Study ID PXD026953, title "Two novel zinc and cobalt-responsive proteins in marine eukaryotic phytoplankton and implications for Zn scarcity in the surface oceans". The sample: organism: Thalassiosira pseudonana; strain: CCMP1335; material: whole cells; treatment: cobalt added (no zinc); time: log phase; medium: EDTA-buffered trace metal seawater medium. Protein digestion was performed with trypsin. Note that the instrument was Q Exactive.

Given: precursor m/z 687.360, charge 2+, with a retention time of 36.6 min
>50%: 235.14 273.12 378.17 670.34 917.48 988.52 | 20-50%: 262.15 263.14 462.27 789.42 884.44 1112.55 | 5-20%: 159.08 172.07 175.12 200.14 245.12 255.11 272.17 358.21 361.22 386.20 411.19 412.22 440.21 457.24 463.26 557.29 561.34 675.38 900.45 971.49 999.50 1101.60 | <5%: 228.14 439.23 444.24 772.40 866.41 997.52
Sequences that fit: {"TGNLAQNNVTVSR": "confident"}
Modifications: none
Elemental formula: C55H96N20O21
Theoretical neutral mass: 1372.7059 Da
Bonds covered: 11 of 12
What each peak is: [(159.08, "b(2)"), (172.07, "internal GN"), (175.12, "y(1)"), (200.14, "internal NL-CO"), (228.14, "internal NL"), (245.12, "a(3)"), (255.11, "b(3)-H2O"), (262.15, "y(2)"), (273.12, "b(3)"), (358.21, "a(4)"), (361.22, "y(3)"), (386.20, "b(4)"), (439.23, "b(5)-H2O"), (440.21, "b(5)-NH3"), (457.24, "b(5)"), (462.27, "y(4)"), (561.34, "y(5)"), (675.38, "y(6)"), (772.40, "y(7)-NH3"), (789.42, "y(7)"), (900.45, "y(8)-NH3"), (917.48, "y(8)"), (971.49, "y(9)-NH3"), (988.52, "y(9)"), (1101.60, "y(10)")]